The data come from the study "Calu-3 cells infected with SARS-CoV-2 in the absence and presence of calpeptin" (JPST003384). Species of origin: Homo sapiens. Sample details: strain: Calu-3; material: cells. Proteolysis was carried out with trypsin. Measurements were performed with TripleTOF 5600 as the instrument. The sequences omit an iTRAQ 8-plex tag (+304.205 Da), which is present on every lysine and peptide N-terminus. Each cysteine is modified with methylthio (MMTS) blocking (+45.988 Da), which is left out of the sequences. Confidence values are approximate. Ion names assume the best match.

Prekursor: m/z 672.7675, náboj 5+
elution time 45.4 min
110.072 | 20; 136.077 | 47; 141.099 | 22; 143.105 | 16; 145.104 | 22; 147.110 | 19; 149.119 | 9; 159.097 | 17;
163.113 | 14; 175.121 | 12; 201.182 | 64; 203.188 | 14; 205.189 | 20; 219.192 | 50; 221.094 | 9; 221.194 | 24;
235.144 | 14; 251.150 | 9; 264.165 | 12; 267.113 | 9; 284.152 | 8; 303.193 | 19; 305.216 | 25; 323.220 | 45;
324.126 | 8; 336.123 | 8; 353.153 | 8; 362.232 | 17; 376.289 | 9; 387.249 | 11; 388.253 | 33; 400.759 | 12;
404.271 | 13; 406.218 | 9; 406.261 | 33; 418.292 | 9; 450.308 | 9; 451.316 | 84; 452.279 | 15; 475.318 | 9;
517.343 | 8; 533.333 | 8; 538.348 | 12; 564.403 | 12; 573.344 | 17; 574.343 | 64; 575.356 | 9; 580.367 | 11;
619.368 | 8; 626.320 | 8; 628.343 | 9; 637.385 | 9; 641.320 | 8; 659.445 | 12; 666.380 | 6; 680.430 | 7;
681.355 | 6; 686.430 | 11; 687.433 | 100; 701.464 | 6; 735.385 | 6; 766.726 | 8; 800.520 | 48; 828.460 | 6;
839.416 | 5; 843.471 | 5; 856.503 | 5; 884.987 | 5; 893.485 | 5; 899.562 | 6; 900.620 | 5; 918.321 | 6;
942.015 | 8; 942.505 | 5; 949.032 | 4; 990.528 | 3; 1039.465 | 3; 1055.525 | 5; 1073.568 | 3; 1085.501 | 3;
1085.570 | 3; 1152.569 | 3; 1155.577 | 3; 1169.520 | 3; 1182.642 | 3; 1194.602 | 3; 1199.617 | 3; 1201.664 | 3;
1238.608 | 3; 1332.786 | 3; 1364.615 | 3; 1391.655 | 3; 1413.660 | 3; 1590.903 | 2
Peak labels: none made
Candidates: none found